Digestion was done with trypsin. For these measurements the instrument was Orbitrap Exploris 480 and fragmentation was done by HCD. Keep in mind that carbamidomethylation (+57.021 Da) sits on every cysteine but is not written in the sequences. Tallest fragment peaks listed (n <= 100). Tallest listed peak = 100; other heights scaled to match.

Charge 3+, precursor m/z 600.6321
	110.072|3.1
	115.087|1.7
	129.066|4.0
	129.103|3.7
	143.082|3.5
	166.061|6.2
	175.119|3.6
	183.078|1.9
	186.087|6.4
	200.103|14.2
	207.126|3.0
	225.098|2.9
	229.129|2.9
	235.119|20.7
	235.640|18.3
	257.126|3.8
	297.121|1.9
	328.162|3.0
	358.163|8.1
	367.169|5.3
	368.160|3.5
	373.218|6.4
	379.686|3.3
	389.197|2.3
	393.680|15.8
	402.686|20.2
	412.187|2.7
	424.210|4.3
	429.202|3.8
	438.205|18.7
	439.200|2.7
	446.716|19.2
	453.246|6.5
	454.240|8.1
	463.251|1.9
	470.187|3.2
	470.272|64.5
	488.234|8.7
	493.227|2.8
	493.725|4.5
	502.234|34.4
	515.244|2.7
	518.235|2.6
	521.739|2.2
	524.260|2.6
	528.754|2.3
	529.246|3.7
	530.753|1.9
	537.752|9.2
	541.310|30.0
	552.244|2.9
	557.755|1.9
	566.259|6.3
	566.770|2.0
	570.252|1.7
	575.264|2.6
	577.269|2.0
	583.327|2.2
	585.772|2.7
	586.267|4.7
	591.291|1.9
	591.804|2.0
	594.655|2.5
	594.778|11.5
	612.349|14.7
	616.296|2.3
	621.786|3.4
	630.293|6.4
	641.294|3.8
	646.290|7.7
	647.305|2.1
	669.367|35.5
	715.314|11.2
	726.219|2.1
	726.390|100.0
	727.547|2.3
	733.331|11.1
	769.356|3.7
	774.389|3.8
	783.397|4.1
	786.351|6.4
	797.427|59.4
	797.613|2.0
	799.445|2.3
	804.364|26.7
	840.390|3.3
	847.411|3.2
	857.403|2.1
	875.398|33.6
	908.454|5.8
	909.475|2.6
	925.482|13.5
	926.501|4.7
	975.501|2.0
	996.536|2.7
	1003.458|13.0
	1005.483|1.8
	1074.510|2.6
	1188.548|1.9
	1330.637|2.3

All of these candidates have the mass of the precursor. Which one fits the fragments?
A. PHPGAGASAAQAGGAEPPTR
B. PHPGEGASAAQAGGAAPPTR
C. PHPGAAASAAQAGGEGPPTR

Choice B, PHPGEGASAAQAGGAAPPTR. Matched b and y ion counts: 8 for A, 33 for B and 8 for C.

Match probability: 99%
Assignments:
110.072: Imm-H
115.087: internal-AA-CO
129.066: internal-GA
143.082: internal-AA
175.119: y1
186.087: internal-AGG
200.103: internal-AQ
207.126: a2
235.119: b2
235.640: y4^2
257.126: internal-QAG
328.162: internal-AQAG
358.163: b8-H2O^2
367.169: b8^2
373.218: y3
389.197: b4
393.680: b9-H2O^2
402.686: b9^2
429.202: b10-H2O^2
438.205: b10^2
453.246: y4-NH3
454.240: y10-H2O^2
463.251: y10^2
470.272: y4
493.227: b11-H2O^2
493.725: b11-NH3^2
502.234: b11^2
518.235: b5
528.754: b12-H2O^2
529.246: b12-NH3^2
537.752: b12^2
541.310: y5
557.755: b13-NH3^2
566.259: b13^2
575.264: b6
585.772: b14-H2O^2
586.267: b14-NH3^2
594.778: b14^2
612.349: y6
621.786: b15-NH3^2
630.293: b15^2
646.290: b7
669.367: y7
715.314: b8-H2O
726.390: y8
733.331: b8
774.389: y18-H2O^2
783.397: y18^2
786.351: b9-H2O
797.427: y9
804.364: b9
847.411: a10
857.403: b10-H2O
875.398: b10
908.454: y10-NH3
925.482: y10
996.536: y11
1003.458: b11
1074.510: b12
1188.548: b14
1330.637: b16